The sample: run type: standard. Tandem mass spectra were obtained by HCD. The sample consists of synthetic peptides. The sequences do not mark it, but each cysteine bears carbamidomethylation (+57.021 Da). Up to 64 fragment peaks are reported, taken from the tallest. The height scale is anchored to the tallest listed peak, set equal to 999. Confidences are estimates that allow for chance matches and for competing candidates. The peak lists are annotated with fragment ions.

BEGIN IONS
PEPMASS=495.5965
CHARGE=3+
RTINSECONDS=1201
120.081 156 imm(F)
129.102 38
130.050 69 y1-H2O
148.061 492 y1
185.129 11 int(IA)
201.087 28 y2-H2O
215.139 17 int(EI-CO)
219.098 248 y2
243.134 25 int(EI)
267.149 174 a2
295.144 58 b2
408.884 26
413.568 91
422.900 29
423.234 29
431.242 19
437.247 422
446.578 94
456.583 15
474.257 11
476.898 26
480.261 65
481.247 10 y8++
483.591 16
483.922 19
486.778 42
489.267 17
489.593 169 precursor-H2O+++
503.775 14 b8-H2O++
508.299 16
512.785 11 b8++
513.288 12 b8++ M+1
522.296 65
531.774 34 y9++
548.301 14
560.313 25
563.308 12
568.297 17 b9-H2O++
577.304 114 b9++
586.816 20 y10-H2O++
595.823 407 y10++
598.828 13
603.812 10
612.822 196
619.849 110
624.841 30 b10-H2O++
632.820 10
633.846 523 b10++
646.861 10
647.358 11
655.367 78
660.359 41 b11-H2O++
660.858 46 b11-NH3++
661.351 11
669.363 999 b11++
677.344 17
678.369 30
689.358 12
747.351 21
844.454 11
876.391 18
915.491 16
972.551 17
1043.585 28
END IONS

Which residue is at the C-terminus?
E, that is, glutamate.

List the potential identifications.
1. FFKTRSKEEIAE [confident]

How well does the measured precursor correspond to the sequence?
theoretical_mz=495.5963; error=+0.4 ppm.

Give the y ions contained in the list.
y1, y2, y8, y9 and y10.

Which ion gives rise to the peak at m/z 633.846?
mz=633.846; ion=b10++; description=the first 10 residues (FFKTRSKEEI), charge 2+